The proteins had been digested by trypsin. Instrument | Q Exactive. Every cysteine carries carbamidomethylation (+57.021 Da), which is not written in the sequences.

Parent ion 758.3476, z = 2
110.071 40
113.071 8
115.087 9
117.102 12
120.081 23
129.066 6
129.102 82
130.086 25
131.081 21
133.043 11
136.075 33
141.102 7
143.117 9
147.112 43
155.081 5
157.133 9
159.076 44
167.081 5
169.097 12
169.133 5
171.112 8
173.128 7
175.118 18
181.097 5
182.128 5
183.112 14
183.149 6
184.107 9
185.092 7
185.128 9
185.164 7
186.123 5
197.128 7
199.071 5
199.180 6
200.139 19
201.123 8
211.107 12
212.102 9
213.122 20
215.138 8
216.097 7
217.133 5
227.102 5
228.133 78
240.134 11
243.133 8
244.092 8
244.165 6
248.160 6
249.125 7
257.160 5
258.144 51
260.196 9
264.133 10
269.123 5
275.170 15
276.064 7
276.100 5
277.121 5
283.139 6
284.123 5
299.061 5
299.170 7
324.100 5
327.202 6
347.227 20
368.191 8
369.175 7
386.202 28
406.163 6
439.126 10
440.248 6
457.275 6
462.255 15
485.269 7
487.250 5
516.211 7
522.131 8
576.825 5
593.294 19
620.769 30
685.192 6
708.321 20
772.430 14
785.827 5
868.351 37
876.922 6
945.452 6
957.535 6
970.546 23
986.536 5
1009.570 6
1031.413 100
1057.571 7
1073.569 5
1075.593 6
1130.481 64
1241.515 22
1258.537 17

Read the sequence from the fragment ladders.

The precursor sits at m/z 758.3476 with charge 2+, so the neutral mass is 1514.681 Da.

y-ion series, C-terminus onward, starting at 19.018 (water plus a proton):
y1 147.112: +128.094 = K
y2 260.196: +113.084 = L/I
y3 347.227: +87.031 = S
y4 462.255: +115.028 = D
y5 593.294: +131.039 = M
y6 708.321: +115.027 = D
y7 868.351: +160.030 = C(+57.02)
y8 1031.413: +163.062 = Y
y9 1130.481: +99.068 = V
y10 1258.537: +128.056 = Q
From the last y ion to the intact peptide (MH+): 257.15 = a mass that would fit E + K, or R + T

b-ion ladder, read starting at the N-terminus, from a single proton (1.007):
b2 159.076: +158.069 = a mass that would fit A + S, or G + T
b3 258.144: +99.068 = V
b4 386.202: +128.058 = Q
b5 485.269: +99.067 = V

These singly charged ions give only part of the sequence: [158.069]VQVYCDMDSLK. L stands for leucine or isoleucine, which have the same mass.

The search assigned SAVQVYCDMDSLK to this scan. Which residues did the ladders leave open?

SA weighs 158.069, for the gap of 158.069.
Its calculated mass is 1514.675 Da, and the precursor gives 1514.681.

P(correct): 99%
Peak annotations: y1-H2O at 129.102, y1-NH3 at 130.086, a2 at 131.081, imm. C(cam) at 133.043, imm. Y at 136.075, internal-AV-CO at 143.117, y1 at 147.112, b2 at 159.076, internal-AV at 171.112, internal-SL-CO at 173.128, internal-SL-H2O at 183.112, internal-VQ-CO at 200.139, internal-SL at 201.123, internal-VQ at 228.133, b3-H2O at 240.134, b3 at 258.144, y2 at 260.196, internal-CD at 276.064, internal-AVQ at 299.170, internal-YC at 324.100, internal-VQV at 327.202, y3 at 347.227, b4-H2O at 368.191, b4-NH3 at 369.175, b4 at 386.202, internal-YCD at 439.126, a5 at 457.275, y4 at 462.255, b5 at 485.269, y8++ at 516.211, internal-CDMD at 522.131, y5 at 593.294, y10-H2O++ at 620.769, y6 at 708.321, y7 at 868.351, y8 at 1031.413, y9 at 1130.481, y10-NH3 at 1241.515, y10 at 1258.537